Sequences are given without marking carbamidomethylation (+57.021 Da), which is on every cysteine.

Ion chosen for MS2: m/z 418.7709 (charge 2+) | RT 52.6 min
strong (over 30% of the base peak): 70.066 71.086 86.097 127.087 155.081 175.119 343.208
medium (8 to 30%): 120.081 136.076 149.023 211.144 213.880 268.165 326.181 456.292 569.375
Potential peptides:
  GPLLLPAR - confident
Modifications: none
Molecular formula: C39H69N11O9
Theoretical neutral mass: 835.5280 Da
Precursor mass error: -0.9 ppm
Share of listed intensity explained: 84%
Bonds covered: 5 of 7
Order not shown by the fragments: G1-P2, P6-A7
Matched peaks: 70.066 immonium P, 86.097 immonium L/I, 127.087 a2, 155.081 b2, 175.119 y1, 211.144 int PL, 268.165 b3, 326.181 y3-17, 343.208 y3, 456.292 y4, 569.375 y5

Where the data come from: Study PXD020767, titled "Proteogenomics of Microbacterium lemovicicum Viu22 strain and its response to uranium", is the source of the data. The sample material stems from Microbacterium sp. LEw-1055. Experimental condition: strain: Viu22. Digested with trypsin. Spectra were acquired on Q Exactive HF.